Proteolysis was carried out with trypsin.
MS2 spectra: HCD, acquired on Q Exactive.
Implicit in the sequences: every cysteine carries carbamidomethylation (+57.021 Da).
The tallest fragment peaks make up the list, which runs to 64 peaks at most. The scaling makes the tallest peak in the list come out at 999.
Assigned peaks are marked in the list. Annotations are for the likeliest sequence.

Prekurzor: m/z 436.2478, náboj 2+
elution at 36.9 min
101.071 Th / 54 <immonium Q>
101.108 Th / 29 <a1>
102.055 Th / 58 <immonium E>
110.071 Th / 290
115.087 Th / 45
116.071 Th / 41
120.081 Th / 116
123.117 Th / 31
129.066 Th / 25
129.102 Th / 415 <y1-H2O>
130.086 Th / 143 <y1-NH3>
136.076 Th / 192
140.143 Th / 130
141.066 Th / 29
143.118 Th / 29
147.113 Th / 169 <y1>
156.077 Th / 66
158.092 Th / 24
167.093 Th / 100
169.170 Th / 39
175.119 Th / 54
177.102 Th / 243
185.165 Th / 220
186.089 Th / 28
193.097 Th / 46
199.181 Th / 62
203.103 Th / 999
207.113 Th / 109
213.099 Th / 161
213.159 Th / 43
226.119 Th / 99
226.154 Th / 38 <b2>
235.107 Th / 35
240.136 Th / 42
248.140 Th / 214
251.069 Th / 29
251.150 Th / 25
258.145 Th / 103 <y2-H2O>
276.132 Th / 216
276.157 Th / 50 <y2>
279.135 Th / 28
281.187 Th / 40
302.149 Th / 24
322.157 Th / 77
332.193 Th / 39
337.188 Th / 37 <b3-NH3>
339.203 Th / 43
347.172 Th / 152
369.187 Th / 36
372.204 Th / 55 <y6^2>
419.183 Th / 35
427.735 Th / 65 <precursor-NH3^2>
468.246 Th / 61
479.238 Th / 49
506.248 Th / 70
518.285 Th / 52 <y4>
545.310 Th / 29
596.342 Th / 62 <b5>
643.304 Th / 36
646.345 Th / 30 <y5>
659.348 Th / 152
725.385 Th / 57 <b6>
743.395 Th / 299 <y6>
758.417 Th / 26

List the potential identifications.
KPQLEEK - 0.95

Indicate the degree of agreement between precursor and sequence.
Theoretical m/z 436.2478; mass error 0.0 ppm.

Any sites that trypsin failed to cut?
No site was missed.

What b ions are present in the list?
b2, b5 and b6.